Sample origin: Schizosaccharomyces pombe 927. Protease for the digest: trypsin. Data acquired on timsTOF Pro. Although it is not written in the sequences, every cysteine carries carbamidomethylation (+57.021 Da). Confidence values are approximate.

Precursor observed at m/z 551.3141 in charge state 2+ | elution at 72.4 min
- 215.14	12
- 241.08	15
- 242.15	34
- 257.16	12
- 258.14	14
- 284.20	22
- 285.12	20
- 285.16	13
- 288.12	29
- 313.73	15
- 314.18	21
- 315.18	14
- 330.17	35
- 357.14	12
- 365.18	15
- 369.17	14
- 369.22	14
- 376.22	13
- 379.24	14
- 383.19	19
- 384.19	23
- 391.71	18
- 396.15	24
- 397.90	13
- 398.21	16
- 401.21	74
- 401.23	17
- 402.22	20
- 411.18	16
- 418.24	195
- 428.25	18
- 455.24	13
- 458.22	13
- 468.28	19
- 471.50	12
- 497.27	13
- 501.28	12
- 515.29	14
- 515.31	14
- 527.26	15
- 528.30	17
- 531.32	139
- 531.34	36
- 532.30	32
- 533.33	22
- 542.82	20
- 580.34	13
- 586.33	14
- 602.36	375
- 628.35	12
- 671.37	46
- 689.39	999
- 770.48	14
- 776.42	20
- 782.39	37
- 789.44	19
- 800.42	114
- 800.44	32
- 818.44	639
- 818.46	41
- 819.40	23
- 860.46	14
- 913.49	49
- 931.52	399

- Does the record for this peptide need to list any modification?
  No, there is none to report.

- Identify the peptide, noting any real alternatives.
  GILESALSGVR
Confidence in the match: very strong

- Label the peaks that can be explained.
  257.16 (y2-NH3+); 284.20 (b3+); 288.12 (int ESA); 314.18 (y3-NH3+); 330.17 (int LES); 418.24 (y4+); 531.32 (y5+); 602.36 (y6+); 689.39 (y7+); 800.42 (y8-H2O+); 818.44 (y8+); 931.52 (y9+)

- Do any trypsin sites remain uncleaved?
  None.

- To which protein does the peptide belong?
  Protein vip1 (vip1, P87216), residues 137 to 147.